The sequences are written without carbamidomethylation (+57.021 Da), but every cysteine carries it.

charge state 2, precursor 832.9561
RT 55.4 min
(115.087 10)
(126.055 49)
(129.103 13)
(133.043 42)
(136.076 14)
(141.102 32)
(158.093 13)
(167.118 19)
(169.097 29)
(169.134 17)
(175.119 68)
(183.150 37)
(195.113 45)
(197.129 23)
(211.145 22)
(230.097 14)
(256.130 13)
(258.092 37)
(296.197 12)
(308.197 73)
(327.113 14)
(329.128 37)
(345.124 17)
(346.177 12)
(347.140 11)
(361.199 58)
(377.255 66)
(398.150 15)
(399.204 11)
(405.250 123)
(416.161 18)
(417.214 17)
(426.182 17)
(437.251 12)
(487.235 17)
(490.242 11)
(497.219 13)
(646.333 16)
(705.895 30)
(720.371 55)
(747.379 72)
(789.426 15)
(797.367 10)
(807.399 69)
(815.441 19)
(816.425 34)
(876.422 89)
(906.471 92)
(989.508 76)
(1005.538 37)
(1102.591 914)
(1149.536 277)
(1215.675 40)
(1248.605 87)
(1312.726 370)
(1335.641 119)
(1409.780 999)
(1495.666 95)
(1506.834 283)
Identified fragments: 136.076 -> immonium Y, 158.093 -> y1-NH3, 167.118 -> int. PP-CO, 169.134 -> int. PV-CO, 175.119 -> y1, 183.150 -> int. PI-CO, 195.113 -> int. PP, 197.129 -> int. PV, 211.145 -> int. PI, 256.130 -> b3, 296.197 -> int. PVV, 308.197 -> int. PPI, 405.250 -> int. PPPI, 437.251 -> y3, 720.371 -> y6, 807.399 -> y7, 906.471 -> y8, 1005.538 -> y9, 1102.591 -> y10, 1215.675 -> y11, 1312.726 -> y12, 1409.780 -> y13, 1506.834 -> y14
Best match: SAPPPIPVVSPGEYVR
Match probability: 0.99
Other contenders: none in contention
PTMs: none; Calculated mass: 1663.8934 Da; Error: +2.6 ppm; Neutral mass: 1663.898 Da
Likely also present: APCSVCIETGVEWR (2+), giving 169.097 -> b2, 329.128 -> b3, 361.199 -> y2, 416.161 -> b4, 490.242 -> y3, 646.333 -> y5, 747.379 -> y6, 876.422 -> y7, 989.508 -> y8, 1149.536 -> y9, 1248.605 -> y10, 1335.641 -> y11, 1495.666 -> y12

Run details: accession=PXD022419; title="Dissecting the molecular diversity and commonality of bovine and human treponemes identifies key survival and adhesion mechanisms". Recorded for this sample: organism: Treponema phagedenis; material: cell pellet. Proteolysis: trypsin. Data acquired on Q Exactive.